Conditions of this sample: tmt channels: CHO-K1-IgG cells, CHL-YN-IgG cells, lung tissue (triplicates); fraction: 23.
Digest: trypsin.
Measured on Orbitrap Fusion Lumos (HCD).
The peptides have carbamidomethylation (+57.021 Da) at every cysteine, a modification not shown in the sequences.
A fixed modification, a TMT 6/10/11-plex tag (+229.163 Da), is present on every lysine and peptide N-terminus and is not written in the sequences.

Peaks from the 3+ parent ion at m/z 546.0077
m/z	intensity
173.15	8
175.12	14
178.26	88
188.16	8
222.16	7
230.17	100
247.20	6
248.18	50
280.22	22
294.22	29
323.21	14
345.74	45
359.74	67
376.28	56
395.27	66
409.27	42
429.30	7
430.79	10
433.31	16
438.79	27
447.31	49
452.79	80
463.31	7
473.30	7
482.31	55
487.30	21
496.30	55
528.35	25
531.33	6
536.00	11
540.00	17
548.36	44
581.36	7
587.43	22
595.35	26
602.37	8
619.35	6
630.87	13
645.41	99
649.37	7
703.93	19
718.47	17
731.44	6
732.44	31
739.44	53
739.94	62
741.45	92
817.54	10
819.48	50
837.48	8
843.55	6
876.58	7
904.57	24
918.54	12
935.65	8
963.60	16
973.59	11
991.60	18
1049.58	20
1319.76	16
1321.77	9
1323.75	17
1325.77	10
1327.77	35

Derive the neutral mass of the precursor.
By the relation M = (m/z − 1.00728) × 3, M is 1635.001 Da.

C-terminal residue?
Lysine, symbol K.

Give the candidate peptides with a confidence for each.
KMVSSPTAK
Conf.: 0.99

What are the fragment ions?
intact tag 230.17 | b1(2+) 294.22 | y4(2+) 323.21 | b2(2+) 359.74 | y1 376.28 | b3(2+) 409.27 | y2-H2O 429.30 | y2 447.31 | b4(2+) 452.79 | b5-H2O(2+) 487.30 | b5(2+) 496.30 | y3-NH3 531.33 | precursor-H2O(3+) 540.00 | y3 548.36 | b1 587.43 | b7(2+) 595.35 | b8(2+) 630.87 | y4 645.41 | b2 718.47 | y5 732.44 | b3 817.54 | y6 819.48 | a4 876.58 | b4 904.57 | y7 918.54 | a5 963.60 | b5-H2O 973.59 | b5 991.60 | y8 1049.58

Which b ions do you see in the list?
b1, b2, b3, b4, b5, b7 and b8.